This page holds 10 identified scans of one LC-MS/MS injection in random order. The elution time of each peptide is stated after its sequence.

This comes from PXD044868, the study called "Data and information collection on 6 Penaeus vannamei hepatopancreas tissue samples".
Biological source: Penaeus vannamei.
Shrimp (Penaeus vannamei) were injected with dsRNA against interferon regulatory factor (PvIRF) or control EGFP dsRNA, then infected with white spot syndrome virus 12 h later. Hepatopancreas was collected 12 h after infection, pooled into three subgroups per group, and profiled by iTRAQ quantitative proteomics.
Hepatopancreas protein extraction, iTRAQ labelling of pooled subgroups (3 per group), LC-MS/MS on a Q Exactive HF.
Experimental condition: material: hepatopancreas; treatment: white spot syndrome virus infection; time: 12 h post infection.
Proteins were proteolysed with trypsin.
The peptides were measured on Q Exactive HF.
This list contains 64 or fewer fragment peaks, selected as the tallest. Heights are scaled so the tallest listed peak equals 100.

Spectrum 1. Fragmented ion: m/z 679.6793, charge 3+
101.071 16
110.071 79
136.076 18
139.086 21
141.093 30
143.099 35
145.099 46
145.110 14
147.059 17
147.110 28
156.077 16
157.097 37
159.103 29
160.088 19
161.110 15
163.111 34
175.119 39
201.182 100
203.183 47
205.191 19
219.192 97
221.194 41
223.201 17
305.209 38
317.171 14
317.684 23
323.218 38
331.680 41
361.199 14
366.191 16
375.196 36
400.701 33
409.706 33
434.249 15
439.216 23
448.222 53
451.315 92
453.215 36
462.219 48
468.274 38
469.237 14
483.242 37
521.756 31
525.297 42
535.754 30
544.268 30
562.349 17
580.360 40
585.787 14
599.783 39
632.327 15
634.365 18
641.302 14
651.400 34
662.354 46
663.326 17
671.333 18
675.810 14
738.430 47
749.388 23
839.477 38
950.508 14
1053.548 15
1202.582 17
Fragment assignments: 451.32: y1 | 580.36: y2 | 651.40: y3 | 738.43: y4 | 839.48: y5 | 468.27: b1 | 525.30: b2 | 662.35: b3 | 331.68: b3++ | 749.39: b4 | 375.20: b4++ | 462.22: b5++ | 535.75: b6++ | 599.78: b7++ | 562.35: y2-H2O | 950.51: y6-NH3 | 366.19: b4-H2O++ | 453.22: b5-H2O++ | 641.30: b8-H2O++ | 634.37: a3 | 101.07: imm(Q) | 110.07: imm(H) | 136.08: imm(Y)
Suggested sequence: (+304.21)-YGHSC(+71.04)FQTSAEK(+304.21)
Confidence: highly likely, 90%
RT (min): 24.4

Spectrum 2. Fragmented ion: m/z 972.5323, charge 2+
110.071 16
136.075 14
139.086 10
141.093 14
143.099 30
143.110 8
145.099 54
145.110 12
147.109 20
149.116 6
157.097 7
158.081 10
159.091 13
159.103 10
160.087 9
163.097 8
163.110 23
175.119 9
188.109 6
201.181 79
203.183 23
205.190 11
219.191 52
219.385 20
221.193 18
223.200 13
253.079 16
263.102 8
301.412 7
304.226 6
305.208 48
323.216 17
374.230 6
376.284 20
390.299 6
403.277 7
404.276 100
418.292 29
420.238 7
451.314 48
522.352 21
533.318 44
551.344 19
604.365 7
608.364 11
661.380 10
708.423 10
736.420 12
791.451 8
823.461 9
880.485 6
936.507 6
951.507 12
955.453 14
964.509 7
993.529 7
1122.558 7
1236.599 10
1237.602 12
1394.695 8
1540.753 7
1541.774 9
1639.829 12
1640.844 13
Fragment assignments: 451.31: y1 | 522.35: y2 | 708.42: y3 | 936.51: y5 | 993.53: y6 | 1540.75: y12 | 404.28: b1 | 551.34: b2 | 608.36: b3 | 736.42: b4 | 823.46: b5 | 880.49: b6 | 951.51: b7 | 1122.56: b9 | 1236.60: b10 | 376.28: a1 | 159.09: imm(W) | 305.21: intact tag | 1237.60: b10 M+1
Suggested sequence: (+304.21)-VFGQSGAGNNWAK(+304.21)
Confidence: almost certain, 99%
RT (min): 38.1

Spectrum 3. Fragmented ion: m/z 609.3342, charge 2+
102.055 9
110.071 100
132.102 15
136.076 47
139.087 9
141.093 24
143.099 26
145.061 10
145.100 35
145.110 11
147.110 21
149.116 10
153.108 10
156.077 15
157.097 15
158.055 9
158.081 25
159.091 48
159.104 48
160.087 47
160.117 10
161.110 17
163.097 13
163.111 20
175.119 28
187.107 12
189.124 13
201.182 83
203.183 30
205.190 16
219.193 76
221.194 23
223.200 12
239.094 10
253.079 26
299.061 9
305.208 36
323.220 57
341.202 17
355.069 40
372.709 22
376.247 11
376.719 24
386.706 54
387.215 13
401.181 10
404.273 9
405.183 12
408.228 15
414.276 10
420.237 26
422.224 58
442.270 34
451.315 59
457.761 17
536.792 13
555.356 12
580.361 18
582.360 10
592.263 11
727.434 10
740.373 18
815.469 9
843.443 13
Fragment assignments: 132.10: y1 | 189.12: y2 | 442.27: b1 | 555.36: b2 | 386.71: b4++ | 843.44: b5 | 422.22: b5++ | 414.28: a1 | 110.07: imm(H)
Suggested sequence: (+304.21)-HIGC(+57.02)AVSGL
Confidence: almost certain, 98%
RT (min): 33.5

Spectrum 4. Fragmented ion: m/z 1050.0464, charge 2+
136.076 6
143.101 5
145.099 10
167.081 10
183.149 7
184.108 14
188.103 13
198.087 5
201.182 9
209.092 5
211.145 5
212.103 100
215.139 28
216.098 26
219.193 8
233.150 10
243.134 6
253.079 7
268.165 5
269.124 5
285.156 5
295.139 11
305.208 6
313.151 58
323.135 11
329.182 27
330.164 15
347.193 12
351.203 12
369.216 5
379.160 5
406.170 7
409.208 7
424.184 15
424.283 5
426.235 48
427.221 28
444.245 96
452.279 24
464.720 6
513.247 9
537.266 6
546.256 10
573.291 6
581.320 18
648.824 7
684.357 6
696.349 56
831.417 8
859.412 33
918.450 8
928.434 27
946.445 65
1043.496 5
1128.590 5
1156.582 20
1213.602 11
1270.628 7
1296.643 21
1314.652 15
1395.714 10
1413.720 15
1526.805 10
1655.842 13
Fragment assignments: 233.15: y2 | 347.19: y3 | 444.25: y4 | 573.29: y5 | 452.28: b1 | 581.32: b2 | 696.35: b3 | 859.41: b4 | 946.45: b5 | 1043.50: b6 | 1156.58: b7 | 1213.60: b8 | 1314.65: b9 | 1413.72: b10 | 1526.81: b11 | 1655.84: b12 | 215.14: y2-H2O | 329.18: y3-H2O | 330.16: y3-NH3 | 426.24: y4-H2O | 427.22: y4-NH3 | 928.43: b5-H2O | 1296.64: b9-H2O | 1395.71: b10-H2O | 424.28: a1 | 831.42: a4 | 918.45: a5 | 1128.59: a7 | 183.15: int PI-CO | 184.11: int PN-CO | 188.10: int NT-CO | 198.09: int NT-H2O | 211.15: int PI | 212.10: int PN | 216.10: int NT | 243.13: int IE | 268.17: int PIG | 295.14: int PNT-H2O | 313.15: int PNT | 369.22: int PIGT | 136.08: imm(Y)
Suggested sequence: (+304.21)-FEDYSPIGTVIEPNTL
Confidence: almost certain, 99%
RT (min): 55.6

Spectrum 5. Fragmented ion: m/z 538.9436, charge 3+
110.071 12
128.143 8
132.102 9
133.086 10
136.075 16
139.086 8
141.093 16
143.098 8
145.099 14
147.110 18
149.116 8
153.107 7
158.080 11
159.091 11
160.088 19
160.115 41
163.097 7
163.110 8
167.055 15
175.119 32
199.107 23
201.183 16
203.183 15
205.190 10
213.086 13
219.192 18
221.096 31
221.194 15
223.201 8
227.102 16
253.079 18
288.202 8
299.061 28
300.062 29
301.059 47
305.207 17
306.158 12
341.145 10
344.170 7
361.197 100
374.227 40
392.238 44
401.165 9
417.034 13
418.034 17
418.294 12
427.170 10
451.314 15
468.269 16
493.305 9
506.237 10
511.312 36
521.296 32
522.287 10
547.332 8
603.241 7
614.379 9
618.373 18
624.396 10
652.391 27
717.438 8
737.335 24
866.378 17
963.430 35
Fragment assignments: 175.12: y1 | 361.20: y2 | 737.34: y5 | 866.38: y6 | 963.43: y7 | 652.39: b3 | 344.17: y2-NH3 | 521.30: b2-H2O | 511.31: a2 | 624.40: a3 | 341.15: int PEN | 603.24: int PENFD | 159.09: imm(W)
Suggested sequence: (+304.21)-SFLPENFDWR
Confidence: almost certain, 99%
RT (min): 52.1

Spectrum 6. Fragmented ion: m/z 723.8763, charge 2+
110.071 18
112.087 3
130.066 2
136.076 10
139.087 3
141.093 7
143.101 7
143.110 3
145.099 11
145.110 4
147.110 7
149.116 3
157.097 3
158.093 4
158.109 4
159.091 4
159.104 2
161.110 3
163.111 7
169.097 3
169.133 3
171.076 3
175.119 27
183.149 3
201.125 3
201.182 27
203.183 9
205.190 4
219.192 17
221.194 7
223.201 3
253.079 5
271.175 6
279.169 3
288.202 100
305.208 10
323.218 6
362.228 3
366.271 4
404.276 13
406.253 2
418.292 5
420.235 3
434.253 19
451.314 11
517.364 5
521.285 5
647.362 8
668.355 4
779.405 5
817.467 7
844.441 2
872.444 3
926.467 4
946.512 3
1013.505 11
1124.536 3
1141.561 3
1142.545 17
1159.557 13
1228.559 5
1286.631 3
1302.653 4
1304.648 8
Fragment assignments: 175.12: y1 | 288.20: y2 | 779.41: y7 | 926.47: y8 | 1013.51: y9 | 434.25: b1 | 521.29: b2 | 668.36: b3 | 872.44: b5 | 1159.56: b8 | 158.09: y1-NH3 | 271.18: y2-NH3 | 112.09: imm(R-NH3)
Suggested sequence: (+304.21)-ESFGFTADLR
Confidence: almost certain, 99%
RT (min): 43.2

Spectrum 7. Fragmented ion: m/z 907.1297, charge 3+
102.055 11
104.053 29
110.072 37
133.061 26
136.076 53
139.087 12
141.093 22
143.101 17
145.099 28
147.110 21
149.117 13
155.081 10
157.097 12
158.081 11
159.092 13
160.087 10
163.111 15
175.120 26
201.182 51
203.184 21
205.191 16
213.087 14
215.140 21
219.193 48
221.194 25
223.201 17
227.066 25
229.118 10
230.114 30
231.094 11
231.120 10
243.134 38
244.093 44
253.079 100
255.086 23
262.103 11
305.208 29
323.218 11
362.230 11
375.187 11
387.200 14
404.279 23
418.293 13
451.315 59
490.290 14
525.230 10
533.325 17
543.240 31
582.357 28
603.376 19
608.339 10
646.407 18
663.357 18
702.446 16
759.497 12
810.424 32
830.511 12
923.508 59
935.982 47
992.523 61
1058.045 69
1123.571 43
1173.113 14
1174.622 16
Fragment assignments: 133.06: y1 | 262.10: y2 | 375.19: y3 | 362.23: b1 | 490.29: b2 | 603.38: b3 | 702.45: b4 | 830.51: b5 | 935.98: b14++ | 992.52: b15++ | 1058.05: b16++ | 1123.57: b17++ | 244.09: y2-H2O | 102.06: imm(E) | 104.05: imm(M)
Suggested sequence: (+304.21)-GQIVQSQEPANREEIMMVLEN
Confidence: almost certain, 99%
RT (min): 48.5

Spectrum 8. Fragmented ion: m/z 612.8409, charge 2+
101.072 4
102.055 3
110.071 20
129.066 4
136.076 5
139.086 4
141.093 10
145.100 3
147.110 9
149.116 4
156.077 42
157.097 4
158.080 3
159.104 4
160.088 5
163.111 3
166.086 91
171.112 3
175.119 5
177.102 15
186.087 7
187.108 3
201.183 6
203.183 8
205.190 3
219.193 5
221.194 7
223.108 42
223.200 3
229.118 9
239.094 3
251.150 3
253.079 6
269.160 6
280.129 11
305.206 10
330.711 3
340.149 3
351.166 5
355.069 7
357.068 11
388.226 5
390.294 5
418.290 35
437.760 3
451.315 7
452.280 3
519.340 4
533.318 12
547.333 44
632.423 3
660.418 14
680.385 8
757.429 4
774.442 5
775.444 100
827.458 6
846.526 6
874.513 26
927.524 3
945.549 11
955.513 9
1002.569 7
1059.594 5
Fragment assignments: 166.09: y1 | 223.11: y2 | 280.13: y3 | 351.17: y4 | 418.29: b1 | 547.33: b2 | 660.42: b3 | 775.44: b4 | 874.51: b5 | 945.55: b6 | 1002.57: b7 | 1059.59: b8 | 757.43: b4-H2O | 927.52: b6-H2O | 390.29: a1 | 519.34: a2 | 632.42: a3 | 101.07: int AG-CO | 129.07: int AG | 171.11: int VA | 186.09: int AGG | 229.12: int ID | 102.06: imm(E)
Suggested sequence: (+304.21)-LEIDVAGGF
Confidence: almost certain, 99%
RT (min): 53.8

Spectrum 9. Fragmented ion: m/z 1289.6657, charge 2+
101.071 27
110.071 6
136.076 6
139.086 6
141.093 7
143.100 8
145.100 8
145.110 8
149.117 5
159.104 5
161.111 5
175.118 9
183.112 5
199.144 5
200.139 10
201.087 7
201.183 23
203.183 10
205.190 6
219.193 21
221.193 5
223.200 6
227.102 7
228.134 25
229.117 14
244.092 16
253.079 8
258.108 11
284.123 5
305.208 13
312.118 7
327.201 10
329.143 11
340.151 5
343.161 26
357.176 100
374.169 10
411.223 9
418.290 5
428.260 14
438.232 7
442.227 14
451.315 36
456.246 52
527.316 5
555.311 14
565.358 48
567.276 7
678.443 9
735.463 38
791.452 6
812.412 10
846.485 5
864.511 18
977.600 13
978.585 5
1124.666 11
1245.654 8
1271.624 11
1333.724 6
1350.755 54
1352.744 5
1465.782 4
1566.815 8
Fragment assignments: 451.32: y1 | 565.36: y2 | 678.44: y3 | 735.46: y4 | 864.51: y5 | 977.60: y6 | 1124.67: y7 | 1350.76: y9 | 1465.78: y10 | 1566.82: y11 | 229.12: b2 | 357.18: b3 | 456.25: b4 | 555.31: b5 | 812.41: b7 | 846.49: y5-H2O | 1333.72: y9-NH3 | 340.15: b3-NH3 | 438.23: b4-H2O | 527.32: a5 | 199.14: int VV | 200.14: int QV-CO | 201.09: int EA | 227.10: int PE | 228.13: int QV | 244.09: int DQ | 258.11: int QE | 327.20: int QVV | 329.14: int QEA | 343.16: int DQV | 374.17: int PEF | 442.23: int DQVV | 101.07: imm(Q)
Suggested sequence: LDQVVQEAETDPEFLEGINK(+304.21)
Confidence: almost certain, 99%
RT (min): 47.7

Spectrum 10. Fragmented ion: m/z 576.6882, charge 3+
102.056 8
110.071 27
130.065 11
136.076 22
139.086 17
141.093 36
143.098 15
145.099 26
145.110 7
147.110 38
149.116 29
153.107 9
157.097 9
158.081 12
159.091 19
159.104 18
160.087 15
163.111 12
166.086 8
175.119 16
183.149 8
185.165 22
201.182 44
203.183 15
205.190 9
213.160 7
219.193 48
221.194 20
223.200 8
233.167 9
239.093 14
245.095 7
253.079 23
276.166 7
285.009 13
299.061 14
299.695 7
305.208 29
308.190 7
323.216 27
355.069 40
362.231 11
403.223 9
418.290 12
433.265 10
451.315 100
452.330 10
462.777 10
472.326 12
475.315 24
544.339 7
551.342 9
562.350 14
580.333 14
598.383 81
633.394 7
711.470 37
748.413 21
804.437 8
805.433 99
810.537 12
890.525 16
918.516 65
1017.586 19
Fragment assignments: 451.32: y1 | 598.38: y2 | 299.70: y2++ | 711.47: y3 | 810.54: y4 | 362.23: b1 | 475.32: b2 | 562.35: b3 | 633.39: b4 | 748.41: b5 | 805.43: b6 | 918.52: b7 | 1017.59: b8 | 544.34: b3-H2O | 890.53: a7
Suggested sequence: (+304.21)-GLSADGIVLFK(+304.21)
Confidence: almost certain, 99%
RT (min): 49.8